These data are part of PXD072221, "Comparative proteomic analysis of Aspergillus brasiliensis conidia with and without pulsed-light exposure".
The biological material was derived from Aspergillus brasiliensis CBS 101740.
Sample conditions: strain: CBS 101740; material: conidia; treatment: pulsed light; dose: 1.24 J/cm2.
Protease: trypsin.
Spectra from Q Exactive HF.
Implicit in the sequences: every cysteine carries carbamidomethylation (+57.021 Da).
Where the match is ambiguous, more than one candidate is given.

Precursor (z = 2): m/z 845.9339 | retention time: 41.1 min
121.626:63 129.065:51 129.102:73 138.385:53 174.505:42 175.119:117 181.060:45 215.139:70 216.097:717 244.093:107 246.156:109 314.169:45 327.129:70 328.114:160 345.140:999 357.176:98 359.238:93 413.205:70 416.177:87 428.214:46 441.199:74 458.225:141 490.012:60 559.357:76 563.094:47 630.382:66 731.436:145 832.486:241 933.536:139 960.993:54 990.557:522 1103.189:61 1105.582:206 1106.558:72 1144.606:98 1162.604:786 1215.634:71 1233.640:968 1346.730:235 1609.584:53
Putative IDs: {"TNEIAGDGTTTATVLAR": "almost certain"}
PTMs: none
Precursor error: -0.1 ppm
Share of listed intensity explained: 87%
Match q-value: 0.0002
Source protein: Heat shock protein 60 (ASPBRDRAFT_47855, A0A1L9U6L5)
Observed mass: 1689.853 Da
Residues the ladder does not order: T1-N2, T11-A12, T13-V14
Assignments: 129.065 is int AG, 175.119 is y1, 216.097 is b2, 244.093 is int NE, 246.156 is y2, 314.169 is int EIA, 327.129 is b3-H2O, 328.114 is b3-NH3, 345.140 is b3, 357.176 is int NEI, 359.238 is y3, 428.214 is int NEIA, 441.199 is b4-NH3, 458.225 is b4, 559.357 is y5, 731.436 is y7, 832.486 is y8, 933.536 is y9, 990.557 is y10, 1105.582 is y11, 1144.606 is y12-H2O, 1162.604 is y12, 1215.634 is y13-H2O, 1233.640 is y13, 1346.730 is y14